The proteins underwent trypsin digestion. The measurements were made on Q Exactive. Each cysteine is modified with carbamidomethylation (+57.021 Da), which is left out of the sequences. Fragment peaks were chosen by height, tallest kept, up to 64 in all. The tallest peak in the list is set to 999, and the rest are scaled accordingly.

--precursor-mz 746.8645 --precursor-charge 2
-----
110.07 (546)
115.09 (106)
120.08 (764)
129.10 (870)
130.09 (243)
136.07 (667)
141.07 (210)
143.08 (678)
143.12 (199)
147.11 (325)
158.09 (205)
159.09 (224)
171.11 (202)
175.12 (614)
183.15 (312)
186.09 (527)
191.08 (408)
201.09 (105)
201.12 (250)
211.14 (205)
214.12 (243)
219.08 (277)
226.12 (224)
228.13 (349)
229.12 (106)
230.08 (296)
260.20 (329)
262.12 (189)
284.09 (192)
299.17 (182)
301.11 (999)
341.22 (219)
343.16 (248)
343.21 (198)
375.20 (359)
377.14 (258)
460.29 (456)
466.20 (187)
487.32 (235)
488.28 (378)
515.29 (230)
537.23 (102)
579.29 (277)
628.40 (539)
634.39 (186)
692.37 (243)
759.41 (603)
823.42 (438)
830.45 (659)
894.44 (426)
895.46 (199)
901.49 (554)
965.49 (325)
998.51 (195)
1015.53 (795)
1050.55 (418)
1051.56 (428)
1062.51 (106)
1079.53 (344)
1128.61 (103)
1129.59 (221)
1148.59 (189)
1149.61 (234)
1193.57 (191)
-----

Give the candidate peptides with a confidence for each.
ANDLNAAMIIM[Oxidation]GSR
Confidence: high, 99%
Alternative assignments: none

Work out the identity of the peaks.
a2 at 158.09, y1 at 175.12, b2 at 186.09, b3-17 at 284.09, internal LNA at 299.17, b3 at 301.11, internal NDL at 343.16, y4 at 466.20, y5-64 at 515.29, y5 at 579.29, y6 at 692.37, y7-64 at 759.41, y7 at 823.42, y8-64 at 830.45, y8 at 894.44, y9-64 at 901.49, y9 at 965.49, y10-64 at 1015.53, y10 at 1079.53, y11-64 at 1128.61